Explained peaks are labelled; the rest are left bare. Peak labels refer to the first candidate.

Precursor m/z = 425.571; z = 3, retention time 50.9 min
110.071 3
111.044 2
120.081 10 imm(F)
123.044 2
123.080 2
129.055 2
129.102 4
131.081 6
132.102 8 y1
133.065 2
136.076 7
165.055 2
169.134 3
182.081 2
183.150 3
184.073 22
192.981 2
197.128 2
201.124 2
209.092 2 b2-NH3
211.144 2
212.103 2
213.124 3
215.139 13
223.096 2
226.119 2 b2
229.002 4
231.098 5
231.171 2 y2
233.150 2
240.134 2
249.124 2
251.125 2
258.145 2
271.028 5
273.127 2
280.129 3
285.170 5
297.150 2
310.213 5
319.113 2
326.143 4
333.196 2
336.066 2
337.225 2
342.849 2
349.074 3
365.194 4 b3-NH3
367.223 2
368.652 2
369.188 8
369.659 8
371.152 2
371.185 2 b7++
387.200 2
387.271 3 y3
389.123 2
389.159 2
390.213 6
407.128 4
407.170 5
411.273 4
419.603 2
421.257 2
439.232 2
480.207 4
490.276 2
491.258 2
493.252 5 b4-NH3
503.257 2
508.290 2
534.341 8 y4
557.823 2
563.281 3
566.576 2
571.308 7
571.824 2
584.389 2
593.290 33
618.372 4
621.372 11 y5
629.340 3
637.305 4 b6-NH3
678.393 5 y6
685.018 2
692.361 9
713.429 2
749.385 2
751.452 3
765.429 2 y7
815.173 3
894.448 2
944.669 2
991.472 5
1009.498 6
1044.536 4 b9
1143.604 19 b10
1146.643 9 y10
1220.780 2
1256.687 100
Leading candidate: QPRQSGSFRVL (confidence 99%)
Mods: none
Monoisotopic mass: 1273.6891 Da
Bonds covered: 9 of 10
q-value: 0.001
Stretches of unproven order: R3-Q4

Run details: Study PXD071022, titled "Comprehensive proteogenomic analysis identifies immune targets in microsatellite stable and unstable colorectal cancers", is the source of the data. The sample comes from Homo sapiens. The sample: material: primary tumor tissue (colon); clinical group: colorectal adenocarcinoma; extract: HLA class I peptides (W6/32 immunoprecipitation). Data were acquired on peptides that had not been treated with a protease. Acquisition instrument: Orbitrap Ascend.